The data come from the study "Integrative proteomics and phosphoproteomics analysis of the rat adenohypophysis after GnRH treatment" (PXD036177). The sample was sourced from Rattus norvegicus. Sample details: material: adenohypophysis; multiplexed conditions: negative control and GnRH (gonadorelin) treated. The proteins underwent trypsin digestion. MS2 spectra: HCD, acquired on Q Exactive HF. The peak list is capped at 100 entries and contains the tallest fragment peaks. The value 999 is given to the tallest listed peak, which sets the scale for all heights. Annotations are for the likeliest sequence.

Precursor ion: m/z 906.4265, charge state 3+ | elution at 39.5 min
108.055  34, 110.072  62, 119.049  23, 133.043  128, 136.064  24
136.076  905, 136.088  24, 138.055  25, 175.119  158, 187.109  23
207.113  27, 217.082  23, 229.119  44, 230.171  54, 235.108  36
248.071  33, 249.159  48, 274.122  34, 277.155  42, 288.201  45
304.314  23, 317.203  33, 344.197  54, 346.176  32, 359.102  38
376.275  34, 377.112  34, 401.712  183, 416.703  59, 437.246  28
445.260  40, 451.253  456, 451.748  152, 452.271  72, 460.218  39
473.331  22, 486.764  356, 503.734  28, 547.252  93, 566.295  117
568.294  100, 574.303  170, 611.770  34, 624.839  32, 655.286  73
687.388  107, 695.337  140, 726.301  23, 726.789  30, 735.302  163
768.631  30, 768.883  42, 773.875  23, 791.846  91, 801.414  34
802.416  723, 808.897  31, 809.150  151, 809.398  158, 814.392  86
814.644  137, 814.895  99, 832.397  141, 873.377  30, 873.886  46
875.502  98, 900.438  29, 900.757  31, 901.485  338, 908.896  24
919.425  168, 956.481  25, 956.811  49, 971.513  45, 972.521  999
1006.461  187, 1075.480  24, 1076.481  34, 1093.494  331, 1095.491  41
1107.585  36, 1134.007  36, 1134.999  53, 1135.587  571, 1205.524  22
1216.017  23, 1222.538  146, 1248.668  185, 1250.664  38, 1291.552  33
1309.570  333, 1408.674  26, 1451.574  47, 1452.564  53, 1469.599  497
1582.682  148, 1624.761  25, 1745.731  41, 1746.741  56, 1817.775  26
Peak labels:
175.119 y1
288.201 y2
566.295 y4
695.337 y5
832.397 y6
416.703 y6^2+
919.425 y7
460.218 y7^2+
1006.461 y8
503.734 y8^2+
1093.494 y9
547.252 y9^2+
1222.538 y10
611.770 y10^2+
1309.570 y11
655.286 y11^2+
1469.599 y12
735.302 y12^2+
1582.682 y13
791.846 y13^2+
1745.731 y14
873.377 y14^2+
908.896 y15^2+
317.203 b1
445.260 b2
574.303 b3
687.388 b4
802.416 b5
901.485 b6
972.521 b7
1135.587 b8
1248.668 b9
1624.761 b12
1076.481 b17^2+
1134.007 b18^2+
814.392 y6-H2O
1075.480 y9-H2O
1291.552 y11-H2O
1452.564 y12-NH3
726.301 y12-H2O^2+
726.789 y12-NH3^2+
1107.585 a8
900.757 parent-NH3^3+
207.113 AY-CO internal
217.082 SE internal
229.119 ID internal
235.108 AY internal
248.071 C(+57.02)S internal
249.159 YI-CO internal
274.122 IC(+57.02) internal
277.155 YI internal
359.102 C(+57.02)SE-H2O internal
377.112 C(+57.02)SE internal
110.072 imm H
133.043 imm C(cam)
136.076 imm Y
230.171 whole tag
873.886 y14^2+ isotope
1746.741 y14 isotope
Shortlist:
1) (+229.16)-SQEIDVAYIC(+57.02)SESSSHEDYIR, very high
Formula: C112[13C]4H178N29[15N]O43S
Precursor mass error: +3.2 ppm
Matched intensity: 74%
Bonds covered: 20 of 20
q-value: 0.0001
Protein: Biliverdin reductase A (Blvra, P46844)
Residues: 64-84
Measured neutral mass: 2716.258 Da